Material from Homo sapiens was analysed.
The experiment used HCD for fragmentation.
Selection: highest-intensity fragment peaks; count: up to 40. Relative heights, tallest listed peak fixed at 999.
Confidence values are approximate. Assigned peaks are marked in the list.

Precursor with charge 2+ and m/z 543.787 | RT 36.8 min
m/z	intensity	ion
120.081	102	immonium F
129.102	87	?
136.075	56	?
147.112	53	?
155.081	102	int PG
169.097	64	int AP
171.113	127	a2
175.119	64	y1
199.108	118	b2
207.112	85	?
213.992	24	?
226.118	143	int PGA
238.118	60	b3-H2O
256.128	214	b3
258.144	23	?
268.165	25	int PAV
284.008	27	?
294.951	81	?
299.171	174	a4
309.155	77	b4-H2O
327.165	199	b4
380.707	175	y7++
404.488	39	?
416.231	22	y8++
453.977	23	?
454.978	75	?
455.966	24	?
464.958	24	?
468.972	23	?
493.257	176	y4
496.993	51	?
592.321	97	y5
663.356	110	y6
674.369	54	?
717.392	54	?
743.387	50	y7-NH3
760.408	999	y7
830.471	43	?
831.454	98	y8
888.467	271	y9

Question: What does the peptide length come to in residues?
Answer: Length: 11 residues.

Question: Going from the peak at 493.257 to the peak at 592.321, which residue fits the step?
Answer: Subtraction gives 99.064, which matches the residue mass of valine (V) (99.068).

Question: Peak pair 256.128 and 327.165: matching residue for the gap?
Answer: With a residue mass of 71.037, alanine (A) matches the gap of 71.037.

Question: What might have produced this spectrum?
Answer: TPGAPAVFGNR
Confidence in the match: 99%

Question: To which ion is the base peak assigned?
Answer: The peak at m/z 760.408 belongs to y7, i.e. the last 7 residues (PAVFGNR), charge 1+.

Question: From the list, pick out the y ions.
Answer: y1, y4, y5, y6, y7, y8 and y9.

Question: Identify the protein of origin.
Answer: Mediator of RNA polymerase II transcription subunit 20 (MED20, Q9H944), residues 169 to 179.

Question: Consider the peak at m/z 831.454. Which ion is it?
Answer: The signal at m/z 831.454 is annotated y8: the last 8 residues (APAVFGNR), charge 1+.